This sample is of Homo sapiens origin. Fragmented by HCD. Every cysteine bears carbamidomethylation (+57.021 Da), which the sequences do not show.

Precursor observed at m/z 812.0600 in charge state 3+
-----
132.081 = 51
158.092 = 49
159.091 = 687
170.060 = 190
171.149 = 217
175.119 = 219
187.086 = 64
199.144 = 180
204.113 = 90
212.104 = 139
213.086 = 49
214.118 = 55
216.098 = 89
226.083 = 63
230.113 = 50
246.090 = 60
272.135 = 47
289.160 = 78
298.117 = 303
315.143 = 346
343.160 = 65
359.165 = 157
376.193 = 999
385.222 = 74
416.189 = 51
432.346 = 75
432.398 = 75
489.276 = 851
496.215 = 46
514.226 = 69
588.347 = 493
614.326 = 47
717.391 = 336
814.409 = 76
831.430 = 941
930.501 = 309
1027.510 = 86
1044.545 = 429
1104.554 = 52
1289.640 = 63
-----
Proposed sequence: VVWQTGSGTQTNMNVNEVISNR
Conf.: 0.99
Elemental formula: C101H164N32O36S
Mass error: -5.1 ppm
Bond coverage: 13 of 21
From protein: Fumarate hydratase, mitochondrial (FH, P07954)
Location: 139-160
Precursor neutral mass: 2433.158 Da
Residues whose order the peaks leave open: Q4-T5, G6-T11, N12-M13
Explained peaks: 175.119 (y1) | 289.160 (y2) | 376.193 (y3) | 489.276 (y4) | 588.347 (y5) | 717.391 (y6) | 831.430 (y7) | 930.501 (y8) | 1044.545 (y9) | 1289.640 (y11) | 199.144 (b2) | 385.222 (b3) | 614.326 (b5) | 158.092 (y1-NH3) | 272.135 (y2-NH3) | 359.165 (y3-NH3) | 814.409 (y7-NH3) | 1027.510 (y9-NH3) | 171.149 (a2) | 212.104 (int QT-H2O) | 214.118 (int NV) | 216.098 (int TN) | 230.113 (int QT) | 246.090 (int NM) | 315.143 (int WQ) | 343.160 (int VNE) | 416.189 (int WQT) | 159.091 (imm(W))